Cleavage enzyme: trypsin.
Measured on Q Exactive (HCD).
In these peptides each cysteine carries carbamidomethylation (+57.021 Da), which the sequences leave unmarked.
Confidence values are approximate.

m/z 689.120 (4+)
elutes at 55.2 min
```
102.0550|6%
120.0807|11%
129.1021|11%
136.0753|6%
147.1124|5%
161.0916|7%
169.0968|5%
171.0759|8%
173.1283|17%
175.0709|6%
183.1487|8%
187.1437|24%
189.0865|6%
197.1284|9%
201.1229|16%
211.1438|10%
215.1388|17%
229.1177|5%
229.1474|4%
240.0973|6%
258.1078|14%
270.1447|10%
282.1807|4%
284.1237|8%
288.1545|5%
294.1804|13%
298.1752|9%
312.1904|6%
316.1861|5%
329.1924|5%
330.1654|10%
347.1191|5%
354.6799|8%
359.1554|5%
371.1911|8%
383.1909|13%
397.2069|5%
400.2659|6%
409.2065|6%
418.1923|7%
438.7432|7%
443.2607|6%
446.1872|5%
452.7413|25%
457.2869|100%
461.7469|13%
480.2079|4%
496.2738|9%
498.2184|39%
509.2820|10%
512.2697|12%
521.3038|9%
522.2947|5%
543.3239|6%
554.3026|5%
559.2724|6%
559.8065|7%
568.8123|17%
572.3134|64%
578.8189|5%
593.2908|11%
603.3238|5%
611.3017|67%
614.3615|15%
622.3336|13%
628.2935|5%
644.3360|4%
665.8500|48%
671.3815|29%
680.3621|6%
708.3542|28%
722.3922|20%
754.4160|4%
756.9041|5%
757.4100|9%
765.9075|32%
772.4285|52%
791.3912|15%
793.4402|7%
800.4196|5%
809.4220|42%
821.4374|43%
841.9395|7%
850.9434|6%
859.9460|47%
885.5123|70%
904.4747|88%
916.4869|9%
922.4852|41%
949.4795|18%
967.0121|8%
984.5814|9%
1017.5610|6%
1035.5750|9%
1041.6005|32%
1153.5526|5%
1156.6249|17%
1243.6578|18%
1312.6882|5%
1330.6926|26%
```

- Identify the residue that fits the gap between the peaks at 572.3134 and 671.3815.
  Between the peaks lies a gap of 99.0681, matching valine (V), for which the residue mass is 99.0684.

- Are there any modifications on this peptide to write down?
  The answer is yes: deamidation on N23.

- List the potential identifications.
  IPADVDPLTITSSLSSDGVLTVN[Deamidated]GPRK
Estimated confidence: 90%
Other contenders: PIADVDPLTITSSLSSDGVLTVN[Deamidated]GPRK - 10%

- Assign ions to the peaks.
  y1-H2O 129.1021, y1 147.1124, internal TS-CO 161.0916, internal PA 169.0968, internal TS-H2O 171.0759, internal SL-CO 173.1283, internal SS 175.0709, a2 183.1487, internal LT-CO 187.1437, internal TS 189.0865, internal LT-H2O 197.1284, internal SL 201.1229, b2 211.1438, internal LT 215.1388, y4++ 229.1474, internal SSL-H2O 270.1447, b3 282.1807, internal PAD 284.1237, internal SSL 288.1545, internal PLT-H2O 294.1804, internal TIT-H2O 298.1752, internal PLT 312.1904, internal TIT 316.1861, internal SSDG 347.1191, internal SDGV 359.1554, internal PADV 383.1909, b4 397.2069, y3 400.2659, y8++ 443.2607, y4 457.2869, b5 496.2738, internal PADVD 498.2184, y10++ 521.3038, y5 572.3134, y11++ 578.8189, b6-H2O 593.2908, b6 611.3017, y12++ 622.3336, y13++ 665.8500, y6 671.3815, a7 680.3621, b7 708.3542, y14++ 722.3922, y7-H2O 754.4160, y15-H2O++ 756.9041, y15-H2O++ iso1 757.4100, y15++ 765.9075, y7 772.4285, a8 793.4402, y16-H2O++ 800.4196, y16++ 809.4220, b8 821.4374, y17-H2O++ 850.9434, y17++ 859.9460, y8 885.5123, b9-H2O 904.4747, y18++ 916.4869, b9 922.4852, y19++ 967.0121, y9 984.5814, b10-H2O 1017.5610, b10 1035.5750, y10 1041.6005, y11 1156.6249, y12 1243.6578, y13-H2O 1312.6882, y13 1330.6926

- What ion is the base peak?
  The peak at m/z 457.2869 belongs to y4, i.e. the last 4 residues (GPRK), charge 1+.

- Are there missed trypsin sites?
  The chain stayed uncut after R26, which makes 1.

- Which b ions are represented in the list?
  b2, b3, b4, b5, b6, b7, b8, b9 and b10.

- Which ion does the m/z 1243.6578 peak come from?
  m/z 1243.6578, ion y12, the last 12 residues (SDGVLTVNGPRK), charge 1+.